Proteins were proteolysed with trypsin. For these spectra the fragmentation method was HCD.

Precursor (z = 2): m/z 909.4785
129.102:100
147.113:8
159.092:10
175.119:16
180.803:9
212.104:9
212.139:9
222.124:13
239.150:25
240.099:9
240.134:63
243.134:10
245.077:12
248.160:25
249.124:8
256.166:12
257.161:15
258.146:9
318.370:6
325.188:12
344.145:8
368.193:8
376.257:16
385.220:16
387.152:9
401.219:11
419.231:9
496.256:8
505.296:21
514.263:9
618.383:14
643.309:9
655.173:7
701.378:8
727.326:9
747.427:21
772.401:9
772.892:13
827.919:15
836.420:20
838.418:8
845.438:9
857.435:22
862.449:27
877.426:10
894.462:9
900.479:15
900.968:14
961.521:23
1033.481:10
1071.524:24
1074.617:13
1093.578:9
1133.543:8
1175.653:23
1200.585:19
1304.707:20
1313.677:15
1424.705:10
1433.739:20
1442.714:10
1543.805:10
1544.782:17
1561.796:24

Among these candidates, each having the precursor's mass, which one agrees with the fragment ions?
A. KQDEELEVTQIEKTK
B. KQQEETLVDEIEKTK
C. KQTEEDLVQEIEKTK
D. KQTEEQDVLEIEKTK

Answer: B

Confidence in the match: almost certain
Labelled peaks: 129.102 [y1-H2O] | 147.113 [y1] | 239.150 [b2-H2O] | 240.134 [b2-NH3] | 243.134 [int(EI)] | 245.077 [int(DE)] | 248.160 [y2] | 257.161 [b2] | 258.146 [int(EK)] | 344.145 [int(VDE)] | 368.193 [b3-NH3] | 376.257 [y3] | 385.220 [b3] | 387.152 [int(QEE)] | 496.256 [b4-H2O] | 505.296 [y4] | 514.263 [b4] | 618.383 [y5] | 643.309 [b5] | 727.326 [b6-NH3] | 747.427 [y6] | 772.401 [y13-H2O 2+] | 772.892 [y13-NH3 2+] | 827.919 [b14-NH3 2+] | 836.420 [b14 2+] | 845.438 [y14 2+] | 857.435 [b7] | 862.449 [y7] | 900.479 [precursor-H2O 2+] | 900.968 [precursor-NH3 2+] | 961.521 [y8] | 1071.524 [b9] | 1074.617 [y9] | 1175.653 [y10] | 1200.585 [b10] | 1304.707 [y11] | 1313.677 [b11] | 1424.705 [b12-H2O] | 1433.739 [y12] | 1442.714 [b12] | 1543.805 [y13-H2O] | 1544.782 [y13-NH3] | 1561.796 [y13]